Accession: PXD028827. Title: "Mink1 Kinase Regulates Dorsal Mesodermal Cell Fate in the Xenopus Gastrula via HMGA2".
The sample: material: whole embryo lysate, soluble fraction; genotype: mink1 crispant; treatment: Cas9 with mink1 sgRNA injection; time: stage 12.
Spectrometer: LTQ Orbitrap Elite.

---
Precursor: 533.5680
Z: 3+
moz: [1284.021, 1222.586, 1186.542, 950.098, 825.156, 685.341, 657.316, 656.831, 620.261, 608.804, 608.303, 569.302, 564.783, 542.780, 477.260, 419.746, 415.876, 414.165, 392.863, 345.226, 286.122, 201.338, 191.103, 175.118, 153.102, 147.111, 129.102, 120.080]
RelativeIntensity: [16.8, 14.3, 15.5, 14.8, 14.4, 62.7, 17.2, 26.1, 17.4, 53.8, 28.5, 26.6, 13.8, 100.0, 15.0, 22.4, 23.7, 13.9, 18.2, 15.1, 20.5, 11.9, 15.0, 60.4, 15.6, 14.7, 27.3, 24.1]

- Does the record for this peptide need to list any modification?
  Yes. Reportable: phosphorylation on S10.

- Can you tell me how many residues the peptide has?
  13 residues long.

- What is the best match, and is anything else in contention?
  MGPMMDRLPS[Phospho]VER (0.99)

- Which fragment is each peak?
  y1 175.118; b3 286.122; y7-98^2 419.746; y8-98^2 477.260; y9-98^2 542.780; y5-98 569.302; y10-98^2 608.303; y11-98^2 656.831; y10^2 657.316; y12-98^2 685.341

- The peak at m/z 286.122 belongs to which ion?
  That's b3 at m/z 286.122, in other words the first 3 residues (MGP), charge 1+.